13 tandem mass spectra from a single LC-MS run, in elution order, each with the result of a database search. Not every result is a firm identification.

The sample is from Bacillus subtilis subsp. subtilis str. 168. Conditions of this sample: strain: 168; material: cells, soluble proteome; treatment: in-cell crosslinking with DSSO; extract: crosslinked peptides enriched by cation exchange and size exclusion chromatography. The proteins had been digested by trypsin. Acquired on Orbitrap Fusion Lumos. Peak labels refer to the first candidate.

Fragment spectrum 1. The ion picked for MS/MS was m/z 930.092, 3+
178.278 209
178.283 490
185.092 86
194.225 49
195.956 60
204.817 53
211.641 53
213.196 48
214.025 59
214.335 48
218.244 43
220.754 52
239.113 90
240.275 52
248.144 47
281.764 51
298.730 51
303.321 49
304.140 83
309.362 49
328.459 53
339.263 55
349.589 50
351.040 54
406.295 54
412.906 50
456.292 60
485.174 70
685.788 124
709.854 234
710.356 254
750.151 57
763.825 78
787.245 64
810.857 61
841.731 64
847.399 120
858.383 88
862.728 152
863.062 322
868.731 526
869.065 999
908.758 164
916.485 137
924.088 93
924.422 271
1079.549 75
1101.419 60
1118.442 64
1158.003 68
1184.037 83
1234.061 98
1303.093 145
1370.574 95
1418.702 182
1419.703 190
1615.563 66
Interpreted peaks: b2 = 185.092; b3-H2O = 304.140; b11^2 = 685.788; y13^2 = 709.854; y13^2 13C = 710.356; y22^3 = 868.731; y22^3 13C = 869.065; parent-CH4SO^3 = 908.758; y8 = 916.485; parent-H2O^3 = 924.088; parent-NH3^3 = 924.422; y9 = 1079.549; b20^2 = 1158.003; y21^2 = 1234.061; b11 = 1370.574; y13 = 1418.702; y13 13C = 1419.703
Plausible peptides:
* SPHTEIYEHEM[Oxidation]PGGQYSNLQQQAK (90%)
Chemical formula: C119H178N34O42S
Bonds covered: 6 of 23
Precursor neutral mass: 2787.254 Da

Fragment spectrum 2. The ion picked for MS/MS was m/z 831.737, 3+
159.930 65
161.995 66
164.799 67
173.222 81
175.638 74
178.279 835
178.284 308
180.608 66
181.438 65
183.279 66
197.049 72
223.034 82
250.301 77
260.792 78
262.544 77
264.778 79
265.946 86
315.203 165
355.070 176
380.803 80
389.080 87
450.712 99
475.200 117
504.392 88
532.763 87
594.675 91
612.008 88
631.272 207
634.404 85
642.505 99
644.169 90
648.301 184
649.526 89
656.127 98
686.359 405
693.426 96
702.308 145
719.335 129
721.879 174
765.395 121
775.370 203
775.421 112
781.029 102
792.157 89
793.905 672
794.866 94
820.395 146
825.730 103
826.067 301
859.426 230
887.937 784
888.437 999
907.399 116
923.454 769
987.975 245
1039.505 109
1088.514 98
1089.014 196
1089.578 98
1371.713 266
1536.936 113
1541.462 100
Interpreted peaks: y3 = 315.203; b6-NH3 = 631.272; b6 = 648.301; y14^2 = 686.359; b7-NH3 = 702.308; b7 = 719.335; y15^2 = 721.879; y16^2 = 765.395; y7 = 775.421; y17^2 = 793.905; parent-H2O^3 = 825.730; parent-NH3^3 = 826.067; y18^2 = 859.426; y19^2 = 887.937; y19^2 13C = 888.437; b9 = 907.399; y20^2 = 923.454; y21^2 = 987.975; y23^2 = 1088.514; y23^2 13C = 1089.014; y11 = 1089.578; y14 = 1371.713
Plausible peptides:
* GLFSNEAGMGSAPNAAATAHVSHPAK (90%)
Chemical formula: C106H165N33O35S
Bonds covered: 12 of 25
Precursor neutral mass: 2492.189 Da

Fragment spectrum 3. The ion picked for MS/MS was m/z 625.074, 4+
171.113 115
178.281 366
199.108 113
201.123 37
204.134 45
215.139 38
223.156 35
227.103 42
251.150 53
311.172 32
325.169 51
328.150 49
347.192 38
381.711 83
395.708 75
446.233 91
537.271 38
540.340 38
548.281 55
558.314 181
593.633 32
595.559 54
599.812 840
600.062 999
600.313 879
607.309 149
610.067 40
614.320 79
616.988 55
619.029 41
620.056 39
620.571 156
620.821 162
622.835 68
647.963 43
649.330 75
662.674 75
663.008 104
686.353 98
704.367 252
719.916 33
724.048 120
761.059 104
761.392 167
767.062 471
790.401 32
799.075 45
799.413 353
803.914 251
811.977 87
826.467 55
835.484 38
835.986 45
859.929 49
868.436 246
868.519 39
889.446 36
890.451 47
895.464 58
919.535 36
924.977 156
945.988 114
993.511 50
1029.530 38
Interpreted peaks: a2 = 171.113; b2 = 199.108; internal-HL-CO = 223.156; internal-PE = 227.103; internal-HL = 251.150; b6^2 = 325.169; b3 = 328.150; y3 = 347.192; b7^2 = 381.711; b8^2 = 446.233; b14^3 = 537.271; internal-PELAH = 548.281; y10^2 = 558.314; y21^4 = 599.812; y21^4 13C = 600.062; y21^4 13C2 = 600.313; y5 = 607.309; y11-NH3^2 = 614.320; y16^3 = 616.988; parent-H2O^4 = 620.571; parent-NH3^4 = 620.821; y11^2 = 622.835; b6 = 649.330; y17^3 = 662.674; y17^3 13C = 663.008; y18^3 = 686.353; y12^2 = 704.367; y19^3 = 724.048; y20^3 = 767.062; y21^3 = 799.413; y14^2 = 803.914; y15-NH3^2 = 859.929; y15^2 = 868.436; b16^2 = 889.446; y16^2 = 924.977; b17^2 = 945.988; y17^2 = 993.511
Plausible peptides:
* TPELAHLEAQYEARPAIPYAEK (99%)
Chemical formula: C113H173N29O35
Bonds covered: 15 of 21
Precursor neutral mass: 2496.267 Da

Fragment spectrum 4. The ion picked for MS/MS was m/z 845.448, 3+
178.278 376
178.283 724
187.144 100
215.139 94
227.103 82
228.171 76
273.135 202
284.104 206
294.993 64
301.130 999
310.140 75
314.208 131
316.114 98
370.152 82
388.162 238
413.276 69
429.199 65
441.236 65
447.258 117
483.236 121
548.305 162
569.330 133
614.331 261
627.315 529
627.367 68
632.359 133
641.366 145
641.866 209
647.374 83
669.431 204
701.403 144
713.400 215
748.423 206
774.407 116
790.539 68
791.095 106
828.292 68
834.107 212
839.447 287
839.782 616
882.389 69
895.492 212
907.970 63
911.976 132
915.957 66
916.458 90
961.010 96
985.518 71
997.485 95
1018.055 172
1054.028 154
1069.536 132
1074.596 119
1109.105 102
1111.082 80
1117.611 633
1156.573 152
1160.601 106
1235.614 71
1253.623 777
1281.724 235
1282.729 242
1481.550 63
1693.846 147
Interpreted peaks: internal-TL-CO = 187.144; internal-TL = 215.139; internal-PE = 227.103; internal-VK = 228.171; a2 = 273.135; b2 = 301.130; internal-SLI = 314.208; b3-H2O = 370.152; b3 = 388.162; internal-SLIV = 413.276; internal-PETL = 441.236; y4 = 447.258; b4-H2O = 483.236; y5 = 548.305; b5 = 614.331; y11^2 = 627.315; b11-H2O^2 = 632.359; b11^2 = 641.366; b11^2 13C = 641.866; y6 = 647.374; b6 = 713.400; y7 = 748.423; y21^3 = 791.095; parent-H2O^3 = 839.447; parent-NH3^3 = 839.782; y8 = 895.492; y17^2 = 961.010; b17-NH3^2 = 985.518; y9 = 1069.536; y20-NH3^2 = 1109.105; y20^2 = 1117.611; y10 = 1156.573; y11-H2O = 1235.614; y11 = 1253.623; b11 = 1281.724; b11 13C = 1282.729; y15 = 1693.846
Plausible peptides:
* YHSLIVKPETLPSC[+71.0371]FTVTAQTK (90%)
Precursor neutral mass: 2533.322 Da

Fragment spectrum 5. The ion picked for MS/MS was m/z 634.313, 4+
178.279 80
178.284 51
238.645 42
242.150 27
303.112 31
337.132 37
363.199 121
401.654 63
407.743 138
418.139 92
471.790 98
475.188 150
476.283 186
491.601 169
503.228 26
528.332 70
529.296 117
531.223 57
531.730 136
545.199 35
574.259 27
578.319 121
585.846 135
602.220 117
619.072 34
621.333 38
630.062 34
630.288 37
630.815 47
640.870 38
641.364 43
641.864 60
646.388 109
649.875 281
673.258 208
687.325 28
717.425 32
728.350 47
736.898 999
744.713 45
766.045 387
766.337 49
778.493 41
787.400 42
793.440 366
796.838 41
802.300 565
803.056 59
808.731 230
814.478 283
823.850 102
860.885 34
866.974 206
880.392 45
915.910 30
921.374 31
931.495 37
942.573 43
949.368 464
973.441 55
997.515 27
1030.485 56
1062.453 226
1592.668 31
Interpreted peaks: y4^2 = 238.645; internal-AGI = 242.150; internal-C[+71.0371]Q = 303.112; b6^2 = 337.132; y3 = 363.199; b7^2 = 401.654; y8^2 = 407.743; internal-C[+71.0371]QD = 418.139; y9^2 = 471.790; b8^2 = 475.188; y4 = 476.283; y13^3 = 491.601; y10^2 = 528.332; y14^3 = 529.296; internal-IC[+71.0371]QD = 531.223; b9^2 = 531.730; b4 = 545.199; b14^3 = 574.259; y15^3 = 578.319; y11^2 = 585.846; b5 = 602.220; y16^3 = 621.333; parent-NH3^4 = 630.062; b16^3 = 630.288; y12-H2O^2 = 640.870; y12-NH3^2 = 641.364; y12-NH3^2 13C = 641.864; y6 = 646.388; y12^2 = 649.875; b6 = 673.258; y7 = 717.425; y13^2 = 736.898; y14^2 = 793.440; b13^2 = 796.838; b7 = 802.300; y8 = 814.478; b14^2 = 860.885; y15^2 = 866.974; a8 = 921.374; y16^2 = 931.495; y9 = 942.573; b8 = 949.368; b17^2 = 973.441; b9 = 1062.453; b13 = 1592.668
Plausible peptides:
* HDEYGAEFIC[+71.0371]QDIKPAGIISTR (90%)
Precursor neutral mass: 2533.223 Da

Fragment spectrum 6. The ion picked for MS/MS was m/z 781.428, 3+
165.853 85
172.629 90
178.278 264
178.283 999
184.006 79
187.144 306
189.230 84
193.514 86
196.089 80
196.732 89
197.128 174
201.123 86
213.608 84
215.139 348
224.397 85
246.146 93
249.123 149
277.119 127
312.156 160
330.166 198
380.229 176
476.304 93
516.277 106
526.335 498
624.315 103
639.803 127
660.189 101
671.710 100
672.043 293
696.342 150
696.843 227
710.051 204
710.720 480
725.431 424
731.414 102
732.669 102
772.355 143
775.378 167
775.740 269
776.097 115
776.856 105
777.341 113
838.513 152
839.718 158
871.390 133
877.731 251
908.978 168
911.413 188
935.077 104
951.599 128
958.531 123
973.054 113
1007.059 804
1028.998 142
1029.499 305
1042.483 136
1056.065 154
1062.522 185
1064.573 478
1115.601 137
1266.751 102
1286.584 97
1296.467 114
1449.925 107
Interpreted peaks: a2 = 187.144; b2-H2O = 197.128; b2 = 215.139; b3-H2O = 312.156; b3 = 330.166; internal-PPGK = 380.229; y9^2 = 476.304; y5 = 526.335; y19^3 = 671.710; b13^2 = 696.342; b13^2 13C = 696.843; y20^3 = 710.051; y7 = 725.431; y8 = 838.513; b17^2 = 908.978; y9 = 951.599; y18^2 = 958.531; y19^2 = 1007.059; y20-NH3^2 = 1056.065; y20^2 = 1064.573
Plausible peptides:
* LTDPNDLLHSGVEIIAQPPGKK (90%)
Chemical formula: C104H172N28O33
Bonds covered: 7 of 21
Precursor neutral mass: 2341.262 Da

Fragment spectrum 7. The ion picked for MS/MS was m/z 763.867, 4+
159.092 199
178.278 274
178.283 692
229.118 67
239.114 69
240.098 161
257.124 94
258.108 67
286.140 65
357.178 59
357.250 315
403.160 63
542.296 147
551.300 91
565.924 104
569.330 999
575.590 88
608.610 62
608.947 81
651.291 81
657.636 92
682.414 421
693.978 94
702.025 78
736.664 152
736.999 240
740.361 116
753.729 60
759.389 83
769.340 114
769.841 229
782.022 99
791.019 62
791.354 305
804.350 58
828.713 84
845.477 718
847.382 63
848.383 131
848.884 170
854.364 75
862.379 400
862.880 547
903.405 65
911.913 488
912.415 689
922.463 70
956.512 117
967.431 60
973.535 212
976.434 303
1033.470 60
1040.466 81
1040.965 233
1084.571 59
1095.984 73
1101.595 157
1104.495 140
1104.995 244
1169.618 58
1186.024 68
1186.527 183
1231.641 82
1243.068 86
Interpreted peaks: imm(W) = 159.092; internal-ID = 229.118; internal-EQ-H2O = 240.098; internal-QQ = 257.124; internal-EQ = 258.108; b3 = 286.140; internal-VEQ = 357.178; y3 = 357.250; y9-H2O^2 = 542.296; y9^2 = 551.300; y5 = 569.330; b16^3 = 651.291; y6 = 682.414; b17^3 = 693.978; b18^3 = 736.664; b18^3 13C = 736.999; b6 = 740.361; b13^2 = 769.340; b19^3 = 791.019; b20^3 = 828.713; y7 = 845.477; b14^2 = 862.379; b14^2 13C = 862.880; b15-NH3^2 = 903.405; b15^2 = 911.913; b15^2 13C = 912.415; y8-NH3 = 956.512; b16-H2O^2 = 967.431; y8 = 973.535; b16^2 = 976.434; b17^2 = 1040.466; y9-NH3 = 1084.571; b18-NH3^2 = 1095.984; y9 = 1101.595; b18^2 = 1104.495; b18^2 13C = 1104.995; b19^2 = 1186.024; b19^2 13C = 1186.527
Plausible peptides:
* GIDYKYPHNYDNGWVEQQYLPDPLK (90%)
Chemical formula: C142H198N34O42
Bonds covered: 11 of 24
Precursor neutral mass: 3051.439 Da

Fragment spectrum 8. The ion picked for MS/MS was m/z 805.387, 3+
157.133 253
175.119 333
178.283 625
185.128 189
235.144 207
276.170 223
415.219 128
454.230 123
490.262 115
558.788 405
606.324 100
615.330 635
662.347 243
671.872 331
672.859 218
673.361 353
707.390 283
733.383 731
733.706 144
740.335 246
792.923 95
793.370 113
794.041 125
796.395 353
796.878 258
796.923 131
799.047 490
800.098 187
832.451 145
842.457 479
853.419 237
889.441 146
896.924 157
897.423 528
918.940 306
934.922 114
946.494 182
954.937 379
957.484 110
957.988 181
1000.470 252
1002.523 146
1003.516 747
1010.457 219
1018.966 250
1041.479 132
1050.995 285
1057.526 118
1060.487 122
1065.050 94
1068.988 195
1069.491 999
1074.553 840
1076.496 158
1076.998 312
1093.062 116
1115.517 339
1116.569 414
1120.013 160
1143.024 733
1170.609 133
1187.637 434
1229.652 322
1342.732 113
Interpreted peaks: a2 = 157.133; y1 = 175.119; b2 = 185.128; b4 = 415.219; y14^2 = 740.335; y15^2 = 796.878; y8 = 853.419; y17^2 = 918.940; y18^2 = 1000.470; y10 = 1041.479; y19^2 = 1050.995; b20-NH3^2 = 1076.496; b20-NH3^2 13C = 1076.998; y20^2 = 1115.517
Plausible peptides:
* ALETYMILATEHGMNASTFSAR (90%)
Chemical formula: C104H164N28O34S2
Bonds covered: 9 of 21
Precursor neutral mass: 2413.139 Da

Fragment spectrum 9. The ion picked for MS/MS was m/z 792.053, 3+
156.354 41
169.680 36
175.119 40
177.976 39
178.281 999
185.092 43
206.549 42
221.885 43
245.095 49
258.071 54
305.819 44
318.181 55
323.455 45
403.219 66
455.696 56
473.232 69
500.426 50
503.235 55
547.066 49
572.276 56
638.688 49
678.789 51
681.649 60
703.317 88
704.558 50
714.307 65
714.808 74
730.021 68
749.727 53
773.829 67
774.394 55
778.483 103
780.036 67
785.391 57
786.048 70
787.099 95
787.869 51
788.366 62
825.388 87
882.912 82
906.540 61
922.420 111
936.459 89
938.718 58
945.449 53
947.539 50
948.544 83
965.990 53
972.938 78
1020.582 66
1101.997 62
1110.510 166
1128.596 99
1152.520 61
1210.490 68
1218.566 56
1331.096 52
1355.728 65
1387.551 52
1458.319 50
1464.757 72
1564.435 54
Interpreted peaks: b7^2 = 455.696; b4 = 503.235; b11^2 = 678.789; b12^2 = 714.307; b12^2 13C = 714.808; parent-H2O^3 = 786.048; y17^2 = 936.459; y9 = 947.539; y14 = 1464.757
Plausible peptides:
* HEVHPM[Oxidation]YPSDFASALESLSLK (60%)
* none of these (40%)
Precursor neutral mass: 2373.137 Da

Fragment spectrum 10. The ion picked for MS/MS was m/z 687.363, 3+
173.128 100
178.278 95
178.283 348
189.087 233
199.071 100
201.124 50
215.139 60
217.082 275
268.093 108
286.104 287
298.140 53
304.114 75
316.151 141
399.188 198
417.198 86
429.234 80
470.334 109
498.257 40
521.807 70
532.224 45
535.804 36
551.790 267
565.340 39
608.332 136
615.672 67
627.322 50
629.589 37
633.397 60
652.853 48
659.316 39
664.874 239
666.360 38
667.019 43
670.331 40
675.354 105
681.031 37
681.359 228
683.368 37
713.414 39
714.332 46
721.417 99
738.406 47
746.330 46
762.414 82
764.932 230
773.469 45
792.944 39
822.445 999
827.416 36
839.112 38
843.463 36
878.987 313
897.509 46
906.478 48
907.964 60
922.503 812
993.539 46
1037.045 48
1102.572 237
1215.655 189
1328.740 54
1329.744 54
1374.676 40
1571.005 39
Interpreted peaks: internal-SI-CO = 173.128; a2 = 189.087; b2-H2O = 199.071; internal-SI = 201.124; b2 = 217.082; b3-H2O = 286.104; internal-SID-H2O = 298.140; b3 = 304.114; internal-SID = 316.151; b4-H2O = 399.188; b4 = 417.198; internal-IDSL = 429.234; y4 = 470.334; b5 = 532.224; y9^2 = 551.790; y10^2 = 608.332; y5 = 633.397; y11^2 = 664.874; parent-H2O^3 = 681.359; y12^2 = 721.417; y13^2 = 764.932; y14^2 = 822.445; b8-H2O = 827.416; y15^2 = 878.987; y16^2 = 922.503; y9 = 1102.572; y10 = 1215.655; y11 = 1328.740; y11 13C = 1329.744
Plausible peptides:
* DTSIDSLILGC[+71.0371]THYPILK (90%)
Precursor neutral mass: 2059.067 Da

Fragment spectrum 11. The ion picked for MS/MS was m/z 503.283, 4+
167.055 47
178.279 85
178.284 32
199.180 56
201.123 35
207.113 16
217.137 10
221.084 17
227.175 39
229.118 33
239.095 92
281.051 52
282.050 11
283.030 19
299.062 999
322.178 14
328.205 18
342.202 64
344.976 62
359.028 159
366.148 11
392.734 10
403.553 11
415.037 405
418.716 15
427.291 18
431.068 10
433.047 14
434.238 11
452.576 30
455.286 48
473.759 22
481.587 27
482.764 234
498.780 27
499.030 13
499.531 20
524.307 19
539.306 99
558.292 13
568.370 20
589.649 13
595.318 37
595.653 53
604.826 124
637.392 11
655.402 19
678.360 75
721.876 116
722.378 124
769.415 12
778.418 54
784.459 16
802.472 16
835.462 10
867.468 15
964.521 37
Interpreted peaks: a2 = 199.180; b2 = 227.175; y8^3 = 322.178; b3 = 342.202; internal-SFM = 366.148; y10^3 = 403.553; a4 = 427.291; y7^2 = 434.238; y11^3 = 452.576; b4 = 455.286; y8-H2O^2 = 473.759; y12^3 = 481.587; y8^2 = 482.764; parent-H2O^4 = 498.780; parent-NH3^4 = 499.030; y9^2 = 539.306; b5 = 568.370; y15^3 = 595.318; y15^3 13C = 595.653; y10^2 = 604.826; b6-H2O = 637.392; b6 = 655.402; y11^2 = 678.360; y12^2 = 721.876; y12^2 13C = 722.378; y13-H2O^2 = 769.415; y13^2 = 778.418; b7-H2O = 784.459; b7 = 802.472; y7 = 867.468; y8 = 964.521
Plausible peptides:
* LIDLLSFMLPSYKREGK (99%)
Chemical formula: C93H152N22O25S
Bonds covered: 9 of 16
Precursor neutral mass: 2009.103 Da

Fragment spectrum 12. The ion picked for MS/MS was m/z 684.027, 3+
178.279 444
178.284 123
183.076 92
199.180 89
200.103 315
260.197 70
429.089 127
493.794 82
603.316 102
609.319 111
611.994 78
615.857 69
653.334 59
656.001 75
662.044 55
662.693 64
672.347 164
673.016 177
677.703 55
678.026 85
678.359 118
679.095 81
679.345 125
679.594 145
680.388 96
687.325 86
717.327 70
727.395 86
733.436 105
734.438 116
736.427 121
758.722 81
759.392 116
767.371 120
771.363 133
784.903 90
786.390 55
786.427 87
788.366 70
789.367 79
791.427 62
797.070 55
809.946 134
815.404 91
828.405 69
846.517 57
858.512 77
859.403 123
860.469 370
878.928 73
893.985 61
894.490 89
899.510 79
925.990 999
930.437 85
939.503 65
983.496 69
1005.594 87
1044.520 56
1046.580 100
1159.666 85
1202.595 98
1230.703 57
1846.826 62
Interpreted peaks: b2-NH3 = 183.076; b2 = 200.103; y2 = 260.197; y11^2 = 615.857; parent-CH4SO^3 = 662.693; parent-H2O^3 = 678.026; parent-NH3^3 = 678.359; y13^2 = 736.427; y14^2 = 809.946; y15^2 = 860.469; y16-CH4SO^2 = 893.985; y16-CH4SO^2 13C = 894.490; y16^2 = 925.990; y9 = 1046.580; y10 = 1159.666; y11 = 1230.703
Plausible peptides:
* AQMTM[Oxidation]IQAITDALRTELK (90%)
Chemical formula: C86H152N24O29S2
Bonds covered: 8 of 17
Precursor neutral mass: 2049.059 Da
Likely also present: HVVIIGGGITGLAAAFYMEK, 3+, precursor 683.04. Ions: y5 = 717.327; b8 = 733.436; y6 = 788.366; b9 = 846.517; y7 = 859.403; y8 = 930.437

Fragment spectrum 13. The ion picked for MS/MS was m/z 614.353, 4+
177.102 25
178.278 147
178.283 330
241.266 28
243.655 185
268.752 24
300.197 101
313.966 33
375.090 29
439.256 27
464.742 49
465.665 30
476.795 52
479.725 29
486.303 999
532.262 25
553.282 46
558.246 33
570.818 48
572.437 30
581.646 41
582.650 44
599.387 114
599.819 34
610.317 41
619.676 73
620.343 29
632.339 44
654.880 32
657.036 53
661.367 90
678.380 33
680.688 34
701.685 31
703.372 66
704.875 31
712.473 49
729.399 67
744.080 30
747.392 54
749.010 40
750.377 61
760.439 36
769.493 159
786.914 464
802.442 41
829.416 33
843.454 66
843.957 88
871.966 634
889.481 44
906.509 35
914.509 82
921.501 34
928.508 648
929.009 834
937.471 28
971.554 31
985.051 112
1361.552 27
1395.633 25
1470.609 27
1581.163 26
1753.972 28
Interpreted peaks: y4^2 = 243.655; y5^2 = 300.197; y4 = 486.303; b9-H2O^2 = 570.818; b15^3 = 581.646; y5 = 599.387; b17^3 = 657.036; b5 = 661.367; y6 = 712.473; b12^2 = 729.399; y7 = 769.493; b13^2 = 786.914; b14^2 = 843.454; b14^2 13C = 843.957; b15^2 = 871.966; b16^2 = 928.508; b16^2 13C = 929.009; b17^2 = 985.051
Plausible peptides:
* RIIYDLRPMALDDLGLIPTLR (90%)
Chemical formula: C111H188N30O30S
Bonds covered: 7 of 20
Precursor neutral mass: 2453.383 Da